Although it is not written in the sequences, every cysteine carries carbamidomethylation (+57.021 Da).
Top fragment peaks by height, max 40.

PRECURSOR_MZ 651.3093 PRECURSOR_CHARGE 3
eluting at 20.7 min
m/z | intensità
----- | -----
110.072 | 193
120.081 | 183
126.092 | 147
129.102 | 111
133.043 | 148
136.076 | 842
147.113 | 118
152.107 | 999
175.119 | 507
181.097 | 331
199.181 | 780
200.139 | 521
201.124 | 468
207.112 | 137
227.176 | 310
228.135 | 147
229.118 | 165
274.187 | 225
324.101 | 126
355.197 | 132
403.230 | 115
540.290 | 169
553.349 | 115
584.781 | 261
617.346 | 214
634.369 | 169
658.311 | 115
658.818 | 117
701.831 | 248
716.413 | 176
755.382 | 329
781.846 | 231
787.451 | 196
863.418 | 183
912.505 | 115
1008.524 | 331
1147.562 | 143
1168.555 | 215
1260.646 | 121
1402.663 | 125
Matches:
1. LLYCSFCGK[Crotonyl]SQHEVR (0.99)
Molecular formula: C85H130N24O25S2; Share of listed intensity explained: 60%; Backbone bonds with an ion: 11 of 14; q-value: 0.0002; Source protein: ATP-dependent Clp protease ATP-binding subunit ClpX (clpX, P0A6H3); Taxon: Escherichia coli
Assigned peaks: y1 175.119; y2 274.187; y3 403.230; y4 540.290; y6 755.382; y8 1008.524; y9 1168.555; y9^2 584.781; y10^2 658.311; y11 1402.663; y11^2 701.831; y12^2 781.846; b2 227.176; a2 199.181; int. EV-28 201.124; int. EV 229.118; int. YC 324.101; H immonium 110.072; F immonium 120.081; C(cam) immonium 133.043; Y immonium 136.076; y10^2 iso1 658.818

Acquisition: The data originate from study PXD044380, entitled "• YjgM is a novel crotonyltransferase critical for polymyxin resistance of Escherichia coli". Organism of origin: Escherichia coli. The sample: material: whole-cell protein; genotype: wild type; extract: crotonyl-lysine peptide enrichment. Protein cleavage by trypsin. Acquisition: HCD on Q Exactive.